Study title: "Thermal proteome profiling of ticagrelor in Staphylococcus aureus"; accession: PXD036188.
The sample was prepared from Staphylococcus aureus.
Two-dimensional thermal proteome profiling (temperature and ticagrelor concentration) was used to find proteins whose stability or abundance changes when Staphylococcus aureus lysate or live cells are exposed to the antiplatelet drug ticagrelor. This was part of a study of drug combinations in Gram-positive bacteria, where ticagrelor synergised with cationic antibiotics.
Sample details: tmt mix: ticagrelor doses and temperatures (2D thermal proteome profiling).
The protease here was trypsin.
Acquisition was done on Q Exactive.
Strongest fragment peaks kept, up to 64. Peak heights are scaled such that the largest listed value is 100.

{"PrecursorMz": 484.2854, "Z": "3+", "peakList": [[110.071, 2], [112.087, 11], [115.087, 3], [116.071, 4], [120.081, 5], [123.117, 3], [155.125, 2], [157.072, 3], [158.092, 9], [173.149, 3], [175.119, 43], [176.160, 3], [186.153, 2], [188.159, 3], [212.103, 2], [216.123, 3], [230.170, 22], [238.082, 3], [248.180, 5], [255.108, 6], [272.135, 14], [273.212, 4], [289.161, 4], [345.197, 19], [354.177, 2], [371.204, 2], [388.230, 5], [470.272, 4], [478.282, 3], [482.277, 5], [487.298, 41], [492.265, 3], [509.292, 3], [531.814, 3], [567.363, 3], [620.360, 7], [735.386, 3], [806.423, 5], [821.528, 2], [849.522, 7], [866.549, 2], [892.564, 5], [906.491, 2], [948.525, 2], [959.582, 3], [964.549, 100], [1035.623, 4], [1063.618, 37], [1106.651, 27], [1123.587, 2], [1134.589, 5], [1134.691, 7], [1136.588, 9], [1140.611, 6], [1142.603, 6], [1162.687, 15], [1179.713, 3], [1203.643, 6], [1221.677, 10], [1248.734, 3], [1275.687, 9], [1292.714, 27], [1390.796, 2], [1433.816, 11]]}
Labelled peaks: 175.119 -> y1 | 289.161 -> y2 | 388.230 -> y3 | 487.298 -> y4 | 959.582 -> y6 | 1106.651 -> y7 | 345.197 -> b1 | 492.265 -> b2 | 849.522 -> b3 | 964.549 -> b4 | 1063.618 -> b5 | 1162.687 -> b6 | 158.092 -> y1-17 | 272.135 -> y2-17 | 371.204 -> y3-17 | 470.272 -> y4-17 | 821.528 -> a3 | 1035.623 -> a5 | 1134.691 -> a6 | 478.282 -> precursor-18^3+ | 620.360 -> int(FK[TMT6plex]D) | 112.087 -> R-17 immonium | 120.081 -> F immonium | 230.170 -> whole tag
Potential peptides: {"[TMT6plex]-DFK[TMT6plex]DVVNR": 0.99}
Elemental formula: C59[13C]8H109N15[15N]2O18; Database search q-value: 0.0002; Neutral mass: 1449.834 Da; Residues the ladder does not order: none